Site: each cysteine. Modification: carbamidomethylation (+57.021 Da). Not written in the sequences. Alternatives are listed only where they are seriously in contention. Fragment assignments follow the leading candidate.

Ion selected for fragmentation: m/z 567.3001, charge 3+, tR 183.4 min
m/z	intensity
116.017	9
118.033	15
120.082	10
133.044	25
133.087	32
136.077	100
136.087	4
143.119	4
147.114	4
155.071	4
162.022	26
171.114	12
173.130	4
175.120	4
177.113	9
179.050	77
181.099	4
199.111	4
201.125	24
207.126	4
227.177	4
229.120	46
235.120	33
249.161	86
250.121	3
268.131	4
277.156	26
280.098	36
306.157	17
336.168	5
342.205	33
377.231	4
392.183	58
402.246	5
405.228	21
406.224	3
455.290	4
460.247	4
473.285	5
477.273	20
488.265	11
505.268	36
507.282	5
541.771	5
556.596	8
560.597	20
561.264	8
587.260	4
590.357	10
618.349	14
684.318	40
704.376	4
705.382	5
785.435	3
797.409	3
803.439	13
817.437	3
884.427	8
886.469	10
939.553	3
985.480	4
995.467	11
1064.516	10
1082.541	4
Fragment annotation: C(cam) immonium at 133.04, Y immonium at 136.08, internal-AV-28 at 143.12, internal-AV at 171.11, internal-SL-28 at 173.13, y(1) at 179.05, internal-PT-18 at 181.10, internal-PT at 199.11, internal-SL at 201.13, internal-PH-28 at 207.13, internal-LI at 227.18, internal-ID at 229.12, internal-PH at 235.12, a(2) at 249.16, b(2) at 277.16, y(2) at 280.10, internal-PHA at 306.16, internal-IDL at 342.21, b(3) at 392.18, internal-PHAV at 405.23, internal-IDLI at 455.29, a(4) at 477.27, b(4) at 505.27, y(10)^2+ at 541.77, y(5) at 587.26, a(5) at 590.36, b(5) at 618.35, y(6) at 684.32, y(7) at 797.41, y(8) at 884.43, y(9) at 985.48, y(10)-18 at 1064.52, y(10) at 1082.54
Putative IDs:
- YIDLIPTSLPHAVTC | 0.50
- YIDLLPTSLPHAVTC | 0.50

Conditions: Species: Homo sapiens. Frag. method: HCD.